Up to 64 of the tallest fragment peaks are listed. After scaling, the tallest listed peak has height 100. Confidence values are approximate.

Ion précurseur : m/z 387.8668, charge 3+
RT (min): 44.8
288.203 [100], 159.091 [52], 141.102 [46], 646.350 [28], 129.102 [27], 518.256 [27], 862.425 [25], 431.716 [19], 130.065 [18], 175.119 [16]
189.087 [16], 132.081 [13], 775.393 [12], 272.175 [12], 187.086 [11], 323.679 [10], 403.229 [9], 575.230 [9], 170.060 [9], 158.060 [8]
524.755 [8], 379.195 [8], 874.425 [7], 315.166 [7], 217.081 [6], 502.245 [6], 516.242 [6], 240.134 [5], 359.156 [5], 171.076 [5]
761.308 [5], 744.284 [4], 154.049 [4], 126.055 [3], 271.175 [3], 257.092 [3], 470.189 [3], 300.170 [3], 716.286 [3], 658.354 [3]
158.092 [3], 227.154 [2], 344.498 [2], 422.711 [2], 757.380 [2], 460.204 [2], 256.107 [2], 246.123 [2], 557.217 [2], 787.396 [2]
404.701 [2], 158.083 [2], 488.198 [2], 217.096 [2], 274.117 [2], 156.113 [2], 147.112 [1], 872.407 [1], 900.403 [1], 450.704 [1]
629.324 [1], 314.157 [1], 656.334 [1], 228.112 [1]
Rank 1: LWSEKDDIR (high, 99%)
Modified residues: none
Mass error: -3.5 ppm
Explained intensity: 65%
Backbone bonds with an ion: 8 of 8
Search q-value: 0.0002
Neutral mass: 1160.579 Da
Fragment matches:
158.09	y1-NH3
159.09	imm W
175.12	y1
189.09	int SE-CO
217.08	int SE
246.12	int WS-CO
256.11	int WS-H2O
271.18	y2-NH3
272.18	a2
274.12	int WS
288.20	y2
300.17	b2
314.16	b5-NH3^2+
315.17	y5-NH3^2+
323.68	y5^2+
359.16	int KDD
379.20	y6-H2O^2+
403.23	y3
422.71	y7-H2O^2+
431.72	y7^2+
460.20	int SEKD
488.20	int EKDD
516.24	b4
518.26	y4
524.76	y8^2+
629.32	y5-NH3
646.35	y5
757.38	y6-H2O
775.39	y6
862.43	y7

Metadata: Taxonomy: Marchantia polymorpha. Enzymatic digestion was performed using trypsin. The spectra come from Orbitrap Exploris 480, and fragmentation was by HCD.